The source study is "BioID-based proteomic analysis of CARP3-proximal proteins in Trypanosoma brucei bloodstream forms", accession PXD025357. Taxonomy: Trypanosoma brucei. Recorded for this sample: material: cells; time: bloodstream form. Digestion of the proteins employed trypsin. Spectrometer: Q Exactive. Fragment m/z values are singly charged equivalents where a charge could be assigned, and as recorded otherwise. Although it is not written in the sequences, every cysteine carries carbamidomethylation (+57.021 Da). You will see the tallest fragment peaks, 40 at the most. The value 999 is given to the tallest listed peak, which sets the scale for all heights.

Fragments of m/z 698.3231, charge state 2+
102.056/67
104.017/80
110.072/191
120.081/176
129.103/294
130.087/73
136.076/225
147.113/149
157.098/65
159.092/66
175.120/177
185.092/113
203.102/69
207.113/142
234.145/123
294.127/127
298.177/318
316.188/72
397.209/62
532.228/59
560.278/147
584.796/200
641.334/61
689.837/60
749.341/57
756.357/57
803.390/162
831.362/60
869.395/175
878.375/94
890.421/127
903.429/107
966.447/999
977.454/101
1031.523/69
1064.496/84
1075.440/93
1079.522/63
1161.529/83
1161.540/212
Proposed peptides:
1. SFPSVEDETTQR	firm, 99%
Modifications: none; Formula: C58H90N16O24; Cleavages seen: 6 of 11; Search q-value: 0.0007; From protein: Structural maintenance of chromosomes protein (Tb10.406.0600, Q389U3); Organism: Trypanosoma brucei; Precursor neutral mass: 1394.632 Da; Order not shown by the fragments: S1-F2, D7-Q11
Labelled peaks: imm E at 102.056; imm F at 120.081; y1 at 175.120; a2 at 207.113; y6 at 749.341; y7 at 878.375; y8 at 977.454; y9 at 1064.496; b10-H2O at 1075.440; y10 at 1161.540